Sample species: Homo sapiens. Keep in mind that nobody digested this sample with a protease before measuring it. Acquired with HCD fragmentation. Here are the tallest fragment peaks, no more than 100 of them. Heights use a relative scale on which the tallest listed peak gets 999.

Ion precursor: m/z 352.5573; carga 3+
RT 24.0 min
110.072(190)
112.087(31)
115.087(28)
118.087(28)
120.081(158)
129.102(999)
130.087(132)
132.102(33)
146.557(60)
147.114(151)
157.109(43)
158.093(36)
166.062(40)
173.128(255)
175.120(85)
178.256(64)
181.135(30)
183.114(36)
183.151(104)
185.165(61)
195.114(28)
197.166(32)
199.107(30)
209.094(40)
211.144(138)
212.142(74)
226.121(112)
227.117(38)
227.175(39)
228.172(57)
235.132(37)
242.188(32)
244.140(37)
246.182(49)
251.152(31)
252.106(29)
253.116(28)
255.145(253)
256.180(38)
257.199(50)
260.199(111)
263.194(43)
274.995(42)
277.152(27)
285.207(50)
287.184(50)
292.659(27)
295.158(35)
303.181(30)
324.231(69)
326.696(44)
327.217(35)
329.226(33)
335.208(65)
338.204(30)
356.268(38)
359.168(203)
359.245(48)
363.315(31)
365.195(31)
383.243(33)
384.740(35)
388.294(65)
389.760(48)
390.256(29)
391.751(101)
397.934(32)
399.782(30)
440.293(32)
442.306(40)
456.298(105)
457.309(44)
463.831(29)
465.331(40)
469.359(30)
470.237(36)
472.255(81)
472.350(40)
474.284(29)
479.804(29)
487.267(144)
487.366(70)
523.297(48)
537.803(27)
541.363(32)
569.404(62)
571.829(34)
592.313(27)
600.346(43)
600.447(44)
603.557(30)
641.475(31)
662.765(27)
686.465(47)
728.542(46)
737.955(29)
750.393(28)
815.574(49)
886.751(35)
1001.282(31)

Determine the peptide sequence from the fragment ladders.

The precursor sits at m/z 352.5573 with charge 3+, so the neutral mass is 1054.650 Da.

y ions in order from the C-terminus, measured from water plus a proton (19.018):
y1 147.114: +128.096 = K
y2 246.182: +99.068 = V
y4 472.350: +226.168 = a gap consistent with L/I + L/I
y5 569.404: +97.054 = P
Between the last y ion and the whole peptide (MH+): 486.25 = a gap, left open

b ions read from the N-terminal end; the starting point is a proton (1.007):
b2 244.140: +243.133 = possibly D + K, or R + S (order not shown)
b3 359.168: +115.028 = D
b4 487.267: +128.099 = K

That gives (243.133 Da)DKP(226.168 Da)VK; these steps do not settle the rest.

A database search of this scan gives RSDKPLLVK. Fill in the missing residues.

243.133 Da is RS, whose residues add up to 243.133.
226.168 Da is LL, whose residues add up to 226.168.
Peptide mass: 1054.650 Da (calculated).

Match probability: 0.99
Assigned peaks: 112.087 -> immonium R-17 | 129.102 -> y1-18 | 130.087 -> y1-17 | 147.114 -> y1 | 227.117 -> b2-17 | 228.172 -> y2-18 | 235.132 -> b4-18^2+ | 244.140 -> b2 | 246.182 -> y2 | 285.207 -> y5^2+ | 292.659 -> b5^2+ | 359.168 -> b3 | 470.237 -> b4-17 | 472.350 -> y4 | 487.267 -> b4 | 569.404 -> y5